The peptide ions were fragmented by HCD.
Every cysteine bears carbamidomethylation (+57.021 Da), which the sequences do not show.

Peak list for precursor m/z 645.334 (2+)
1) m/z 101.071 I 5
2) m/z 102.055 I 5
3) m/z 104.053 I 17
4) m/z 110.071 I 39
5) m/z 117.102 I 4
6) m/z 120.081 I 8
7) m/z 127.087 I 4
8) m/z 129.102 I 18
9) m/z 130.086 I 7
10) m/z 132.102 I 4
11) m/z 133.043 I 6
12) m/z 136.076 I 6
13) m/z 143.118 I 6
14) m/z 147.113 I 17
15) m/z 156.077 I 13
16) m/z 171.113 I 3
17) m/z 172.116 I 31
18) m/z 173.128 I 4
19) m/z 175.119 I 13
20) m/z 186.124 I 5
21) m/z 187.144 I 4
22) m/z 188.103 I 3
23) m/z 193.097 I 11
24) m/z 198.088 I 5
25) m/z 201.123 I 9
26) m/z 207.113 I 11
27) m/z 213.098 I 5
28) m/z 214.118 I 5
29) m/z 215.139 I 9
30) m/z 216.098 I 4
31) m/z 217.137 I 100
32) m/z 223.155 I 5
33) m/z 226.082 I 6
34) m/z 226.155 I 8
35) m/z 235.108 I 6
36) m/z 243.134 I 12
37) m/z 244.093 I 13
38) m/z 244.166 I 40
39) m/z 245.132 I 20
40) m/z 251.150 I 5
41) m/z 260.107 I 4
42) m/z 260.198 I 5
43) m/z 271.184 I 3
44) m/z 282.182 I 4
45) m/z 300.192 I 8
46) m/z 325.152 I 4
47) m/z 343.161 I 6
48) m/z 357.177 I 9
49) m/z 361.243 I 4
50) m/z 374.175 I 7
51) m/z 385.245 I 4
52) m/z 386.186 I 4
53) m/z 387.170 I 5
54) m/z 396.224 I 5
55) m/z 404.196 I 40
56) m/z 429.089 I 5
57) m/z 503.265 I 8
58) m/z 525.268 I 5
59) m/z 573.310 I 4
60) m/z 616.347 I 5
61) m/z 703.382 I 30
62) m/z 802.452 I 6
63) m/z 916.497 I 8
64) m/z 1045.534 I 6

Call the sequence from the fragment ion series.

The precursor is at m/z 645.334, its charge is 2+, and its neutral mass is 1288.653 Da.

Take water plus a proton (19.018) as the start and read the y series from the C-terminus:
y1 147.113: +128.095 = K
y2 244.166: +97.053 = P
y3 404.196: +160.030 = C(+57.02)
y4 503.265: +99.069 = V
y5 616.347: +113.082 = L/I
y6 703.382: +87.035 = S
y7 802.452: +99.070 = V
y8 916.497: +114.045 = N
y9 1045.534: +129.037 = E
End of the y ladder to MH+: 244.13 = a mass that would fit F + P, or L/I + M

Reading the b ions from the N-terminus, with a proton (1.007) as the start:
b2 245.132: +244.125 = a mass that would fit F + P, or L/I + M
b3 374.175: +129.043 = E

So far the sequence reads (244.125 Da)ENVSLVCPK, with masses in place of the unread parts. Leu and Ile weigh the same, so both are written L.

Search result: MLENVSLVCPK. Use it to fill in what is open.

244.125: ML, 244.125 by calculation
Total: 1288.652 Da calculated, 1288.653 Da from the precursor.

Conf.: 0.99
What each peak is:
mz,ion
147.113,y1
244.166,y2
404.196,y3
503.265,y4
616.347,y5
703.382,y6
802.452,y7
916.497,y8
1045.534,y9
245.132,b2
374.175,b3
129.102,y1-H2O
130.086,y1-NH3
226.155,y2-H2O
386.186,y3-H2O
387.170,y3-NH3
217.137,a2
173.128,internal SL-CO
186.124,internal NV-CO
201.123,internal SL
214.118,internal NV
215.139,internal LE-CO
216.098,internal EN-CO
226.082,internal EN-H2O
243.134,internal LE
244.093,internal EN
260.107,internal VC
282.182,internal VSL-H2O
300.192,internal VSL
325.152,internal ENV-H2O
343.161,internal ENV
357.177,internal LEN
102.055,Imm-E
104.053,Imm-M
133.043,Imm-C(cam)